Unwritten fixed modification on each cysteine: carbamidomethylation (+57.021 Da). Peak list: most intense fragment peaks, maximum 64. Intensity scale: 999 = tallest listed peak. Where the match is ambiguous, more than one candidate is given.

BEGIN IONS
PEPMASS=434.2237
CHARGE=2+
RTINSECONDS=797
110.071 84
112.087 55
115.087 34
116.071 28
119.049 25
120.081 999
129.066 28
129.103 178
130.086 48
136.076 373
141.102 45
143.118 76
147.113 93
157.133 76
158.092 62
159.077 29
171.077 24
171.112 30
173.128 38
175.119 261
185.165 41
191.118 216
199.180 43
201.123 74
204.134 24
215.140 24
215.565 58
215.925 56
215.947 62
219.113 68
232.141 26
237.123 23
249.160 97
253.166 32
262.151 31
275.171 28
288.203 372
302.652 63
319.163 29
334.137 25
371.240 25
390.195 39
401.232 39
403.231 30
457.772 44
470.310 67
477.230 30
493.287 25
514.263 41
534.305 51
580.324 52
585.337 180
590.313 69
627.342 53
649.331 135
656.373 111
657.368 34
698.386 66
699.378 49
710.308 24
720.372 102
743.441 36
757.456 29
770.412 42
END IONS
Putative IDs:
1. FADVM[+15.9949]LR 98%
PTMs: oxidation on M5
Molecular formula: C38H62N10O11S
Precursor mass error: +0.9 ppm
Share of listed intensity explained: 51%
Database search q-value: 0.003
Species: Brachypodium distachyon
Fragment matches:
112.087,imm R-NH3
120.081,imm F
158.092,y1-NH3
175.119,y1
191.118,a2
219.113,b2
288.203,y2
334.137,b3
371.240,y3-CH4SO
470.310,y4-CH4SO
534.305,y4
585.337,y5-CH4SO
649.331,y5
656.373,y6-CH4SO
720.372,y6

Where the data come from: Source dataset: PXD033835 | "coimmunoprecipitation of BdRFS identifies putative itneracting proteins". Taxonomy: Brachypodium distachyon. The sample: material: leaf; health: healthy; extract: co-immunoprecipitation eluate, in-gel trypsin digest. The sample was digested using trypsin. Instrument: Q Exactive HF (fragmentation by HCD).